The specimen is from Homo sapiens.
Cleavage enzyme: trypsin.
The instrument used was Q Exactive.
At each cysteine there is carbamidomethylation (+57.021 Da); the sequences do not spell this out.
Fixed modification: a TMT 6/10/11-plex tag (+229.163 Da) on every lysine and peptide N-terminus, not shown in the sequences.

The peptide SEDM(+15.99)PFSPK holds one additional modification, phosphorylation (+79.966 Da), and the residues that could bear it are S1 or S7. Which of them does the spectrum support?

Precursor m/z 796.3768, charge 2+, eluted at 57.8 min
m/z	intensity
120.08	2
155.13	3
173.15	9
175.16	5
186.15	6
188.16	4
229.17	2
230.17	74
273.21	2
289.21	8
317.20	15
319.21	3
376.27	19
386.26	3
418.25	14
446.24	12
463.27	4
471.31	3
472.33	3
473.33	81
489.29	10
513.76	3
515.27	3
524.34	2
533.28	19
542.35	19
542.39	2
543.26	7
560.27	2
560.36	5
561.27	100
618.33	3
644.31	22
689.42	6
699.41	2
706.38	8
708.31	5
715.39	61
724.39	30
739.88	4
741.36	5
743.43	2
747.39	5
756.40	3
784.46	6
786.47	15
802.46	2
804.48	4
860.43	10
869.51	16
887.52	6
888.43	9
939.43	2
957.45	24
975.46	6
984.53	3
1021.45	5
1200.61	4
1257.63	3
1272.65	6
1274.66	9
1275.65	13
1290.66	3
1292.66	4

Fits S7, not S1: b1 at 317.20, b2 at 446.24 and b3 at 561.27. site: S7 | peptide: SEDM(+15.99)PFS(+79.97)PK.

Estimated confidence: 0.99
Annotated peaks: 120.08 -> immonium F | 230.17 -> whole tag | 289.21 -> a1 | 317.20 -> b1 | 376.27 -> y1 | 418.25 -> a2 | 446.24 -> b2 | 473.33 -> y2 | 533.28 -> a3 | 542.35 -> y3-H3PO4 | 543.26 -> b3-H2O | 561.27 -> b3 | 644.31 -> b4-CH4SO | 689.42 -> y4-H3PO4 | 708.31 -> b4 | 741.36 -> b5-CH4SO | 747.39 -> precursor-H3PO4^2+ | 786.47 -> y5-H3PO4 | 888.43 -> b6-CH4SO | 1021.45 -> b7-H3PO4